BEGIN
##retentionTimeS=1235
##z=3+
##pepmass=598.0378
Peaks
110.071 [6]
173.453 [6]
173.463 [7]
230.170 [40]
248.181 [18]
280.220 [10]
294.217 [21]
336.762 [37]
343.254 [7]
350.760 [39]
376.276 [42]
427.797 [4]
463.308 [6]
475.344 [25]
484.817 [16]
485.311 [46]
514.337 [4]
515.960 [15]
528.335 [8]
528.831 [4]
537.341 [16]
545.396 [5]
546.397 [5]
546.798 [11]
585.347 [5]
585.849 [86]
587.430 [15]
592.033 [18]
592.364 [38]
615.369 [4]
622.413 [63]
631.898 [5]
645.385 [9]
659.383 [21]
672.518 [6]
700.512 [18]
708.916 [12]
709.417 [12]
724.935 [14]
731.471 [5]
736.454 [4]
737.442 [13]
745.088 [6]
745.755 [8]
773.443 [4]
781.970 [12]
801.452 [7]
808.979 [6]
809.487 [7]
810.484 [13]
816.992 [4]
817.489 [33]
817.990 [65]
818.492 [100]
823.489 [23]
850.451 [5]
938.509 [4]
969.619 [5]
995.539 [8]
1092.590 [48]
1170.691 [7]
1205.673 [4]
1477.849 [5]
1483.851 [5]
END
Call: (+229.16)-K(+229.16)IPGN(+0.98)SNFVK(+229.16) 0.95
Modified residues: a TMT 6/10/11-plex tag on the N-terminus, a TMT 6/10/11-plex tag on K1, deamidation on N5 and a TMT 6/10/11-plex tag on K10
Elemental formula: C74[13C]12H141N16[15N]3O21
Precursor mass error: +2.9 ppm
Matched intensity: 56%
Bond coverage: 9 of 9
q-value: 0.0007
Residues the ladder does not order: none
Fragment annotation:
376.276 → y1 +K(+229.16)
475.344 → y2 +V
622.413 → y3 +F
736.454 → y4 +N
823.489 → y5 +S
938.509 → y6 +N(+0.98)
995.539 → y7 +G
1092.590 → y8 +P
546.798 → y8++
1205.673 → y9 +I
587.430 → b1 +(+229.16)-K(+229.16)
294.217 → b1++
700.512 → b2 +I
350.760 → b2++
427.797 → b4++ +PG
969.619 → b5 +N(+0.98)
485.311 → b5++
528.831 → b6++ +S
1170.691 → b7 +N
585.849 → b7++
659.383 → b8++ +F
708.916 → b9++ +V
672.518 → a2
592.033 → parent-H2O+++
592.364 → parent-NH3+++
230.170 → whole tag
709.417 → b9++ isotope

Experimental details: Source species: Homo sapiens. Sample details: material: sperm from semen; clinical group: normal. Peptides were generated by digestion with trypsin. Run on Orbitrap Fusion, fragmented with HCD.